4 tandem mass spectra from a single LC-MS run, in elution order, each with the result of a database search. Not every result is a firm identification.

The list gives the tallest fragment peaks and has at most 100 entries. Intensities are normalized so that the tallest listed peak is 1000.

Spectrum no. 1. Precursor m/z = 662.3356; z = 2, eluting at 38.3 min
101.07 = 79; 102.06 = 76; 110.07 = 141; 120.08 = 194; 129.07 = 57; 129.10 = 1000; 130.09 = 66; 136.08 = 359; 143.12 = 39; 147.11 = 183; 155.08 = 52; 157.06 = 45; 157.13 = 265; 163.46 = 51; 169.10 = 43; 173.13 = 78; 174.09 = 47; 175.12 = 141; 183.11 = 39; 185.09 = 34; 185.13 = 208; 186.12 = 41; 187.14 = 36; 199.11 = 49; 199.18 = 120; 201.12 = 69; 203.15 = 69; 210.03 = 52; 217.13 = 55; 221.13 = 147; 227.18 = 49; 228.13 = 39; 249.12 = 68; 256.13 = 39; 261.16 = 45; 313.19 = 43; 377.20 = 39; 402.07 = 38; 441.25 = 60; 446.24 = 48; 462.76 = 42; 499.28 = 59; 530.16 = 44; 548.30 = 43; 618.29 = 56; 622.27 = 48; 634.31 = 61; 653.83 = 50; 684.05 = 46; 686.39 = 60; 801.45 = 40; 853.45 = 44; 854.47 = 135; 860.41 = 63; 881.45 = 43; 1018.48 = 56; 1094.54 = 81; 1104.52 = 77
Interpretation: none found

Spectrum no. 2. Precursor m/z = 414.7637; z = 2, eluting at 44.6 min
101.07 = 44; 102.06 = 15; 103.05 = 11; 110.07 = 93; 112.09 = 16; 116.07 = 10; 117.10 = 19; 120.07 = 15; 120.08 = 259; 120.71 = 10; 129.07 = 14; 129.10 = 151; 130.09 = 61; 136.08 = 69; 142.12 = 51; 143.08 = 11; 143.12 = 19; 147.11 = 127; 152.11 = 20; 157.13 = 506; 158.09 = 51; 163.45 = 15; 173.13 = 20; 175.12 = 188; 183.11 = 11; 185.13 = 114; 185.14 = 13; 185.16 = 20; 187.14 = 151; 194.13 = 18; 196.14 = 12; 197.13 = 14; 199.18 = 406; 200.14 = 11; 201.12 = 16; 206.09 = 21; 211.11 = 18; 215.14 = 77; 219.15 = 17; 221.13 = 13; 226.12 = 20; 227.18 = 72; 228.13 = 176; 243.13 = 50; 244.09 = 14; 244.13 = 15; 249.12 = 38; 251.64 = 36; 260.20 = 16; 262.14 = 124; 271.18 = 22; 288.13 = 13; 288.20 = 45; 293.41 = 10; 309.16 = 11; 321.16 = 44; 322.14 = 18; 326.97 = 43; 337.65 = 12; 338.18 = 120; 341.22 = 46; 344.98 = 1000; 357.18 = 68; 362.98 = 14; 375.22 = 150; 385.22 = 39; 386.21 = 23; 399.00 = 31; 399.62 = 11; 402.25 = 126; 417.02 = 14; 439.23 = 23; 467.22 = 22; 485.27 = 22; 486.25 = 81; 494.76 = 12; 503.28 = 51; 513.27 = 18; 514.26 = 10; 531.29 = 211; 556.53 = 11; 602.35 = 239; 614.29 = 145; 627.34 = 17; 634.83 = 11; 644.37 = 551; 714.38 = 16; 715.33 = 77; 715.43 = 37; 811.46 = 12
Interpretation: LIVQLDK
Probability correct: 95%
Modifications: none | Calculated mass: 827.5117 Da | Residues the ladder does not order: none
Explained peaks: 101.07: Q immonium | 129.10: y1-H2O | 130.09: y1-NH3 | 147.11: y1 | 199.18: a2 | 227.18: b2 | 244.13: y2-H2O | 262.14: y2 | 341.22: int IVQ | 357.18: int QLD | 375.22: y3 | 485.27: y4-H2O | 486.25: y4-NH3 | 503.28: y4 | 602.35: y5 | 715.43: y6

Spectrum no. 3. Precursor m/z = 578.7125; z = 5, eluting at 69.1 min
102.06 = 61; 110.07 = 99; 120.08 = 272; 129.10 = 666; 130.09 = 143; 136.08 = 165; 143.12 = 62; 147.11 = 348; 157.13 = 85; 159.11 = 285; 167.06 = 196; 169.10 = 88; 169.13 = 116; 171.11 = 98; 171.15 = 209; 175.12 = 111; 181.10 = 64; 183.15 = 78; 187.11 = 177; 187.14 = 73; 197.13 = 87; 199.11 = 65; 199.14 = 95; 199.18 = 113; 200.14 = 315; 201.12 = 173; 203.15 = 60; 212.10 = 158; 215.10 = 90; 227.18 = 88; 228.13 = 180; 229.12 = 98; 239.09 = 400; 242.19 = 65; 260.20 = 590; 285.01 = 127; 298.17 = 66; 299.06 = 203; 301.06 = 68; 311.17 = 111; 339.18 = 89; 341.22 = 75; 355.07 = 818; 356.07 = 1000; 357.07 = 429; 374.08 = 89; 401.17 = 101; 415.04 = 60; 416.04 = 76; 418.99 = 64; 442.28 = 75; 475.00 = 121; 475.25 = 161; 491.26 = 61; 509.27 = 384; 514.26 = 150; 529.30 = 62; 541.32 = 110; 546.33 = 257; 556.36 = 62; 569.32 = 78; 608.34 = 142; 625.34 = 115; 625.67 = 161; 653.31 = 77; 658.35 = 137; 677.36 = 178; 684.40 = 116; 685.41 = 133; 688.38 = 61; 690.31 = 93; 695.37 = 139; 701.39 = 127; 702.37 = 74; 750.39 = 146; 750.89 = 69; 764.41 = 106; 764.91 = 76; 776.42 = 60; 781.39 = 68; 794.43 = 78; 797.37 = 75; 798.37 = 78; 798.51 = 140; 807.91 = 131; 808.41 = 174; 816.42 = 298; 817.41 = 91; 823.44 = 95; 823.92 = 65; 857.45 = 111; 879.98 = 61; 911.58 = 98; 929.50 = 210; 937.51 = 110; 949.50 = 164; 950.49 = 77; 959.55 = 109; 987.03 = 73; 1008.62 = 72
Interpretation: not identified

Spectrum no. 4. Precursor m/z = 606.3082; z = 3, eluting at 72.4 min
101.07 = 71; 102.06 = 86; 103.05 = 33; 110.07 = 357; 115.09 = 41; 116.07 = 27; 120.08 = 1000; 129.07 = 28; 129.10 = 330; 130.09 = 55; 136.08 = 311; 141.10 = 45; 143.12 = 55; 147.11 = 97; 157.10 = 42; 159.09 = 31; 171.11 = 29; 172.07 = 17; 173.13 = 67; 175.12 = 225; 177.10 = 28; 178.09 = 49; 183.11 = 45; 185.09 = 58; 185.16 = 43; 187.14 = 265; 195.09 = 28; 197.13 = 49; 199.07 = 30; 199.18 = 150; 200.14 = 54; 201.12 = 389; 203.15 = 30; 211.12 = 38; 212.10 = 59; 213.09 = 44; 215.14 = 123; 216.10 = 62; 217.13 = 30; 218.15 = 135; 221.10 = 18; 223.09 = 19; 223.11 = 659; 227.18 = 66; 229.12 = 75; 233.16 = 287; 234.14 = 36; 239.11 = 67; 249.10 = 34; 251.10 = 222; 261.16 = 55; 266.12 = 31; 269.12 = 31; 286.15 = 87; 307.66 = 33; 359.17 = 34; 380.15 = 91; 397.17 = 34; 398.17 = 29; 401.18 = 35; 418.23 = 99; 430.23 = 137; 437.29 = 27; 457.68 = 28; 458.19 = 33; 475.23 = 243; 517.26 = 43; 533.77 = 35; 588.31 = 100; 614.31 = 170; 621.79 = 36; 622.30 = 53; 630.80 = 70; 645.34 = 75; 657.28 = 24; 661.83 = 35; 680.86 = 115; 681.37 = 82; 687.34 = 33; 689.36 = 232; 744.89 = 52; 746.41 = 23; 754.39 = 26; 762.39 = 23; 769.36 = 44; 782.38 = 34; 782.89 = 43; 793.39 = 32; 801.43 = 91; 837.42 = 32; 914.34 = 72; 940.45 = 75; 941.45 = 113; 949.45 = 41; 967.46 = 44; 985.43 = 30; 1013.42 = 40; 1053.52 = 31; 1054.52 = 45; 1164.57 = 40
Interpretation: not identified

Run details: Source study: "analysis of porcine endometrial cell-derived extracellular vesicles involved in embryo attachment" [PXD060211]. Sample source (organism): Sus scrofa domesticus. The sample: strain: primary endometrial cells; material: extracellular vesicles from cell culture medium; medium: DMEM without fetal bovine serum. Digestion protease: trypsin. Measurements were performed with Q Exactive as the instrument.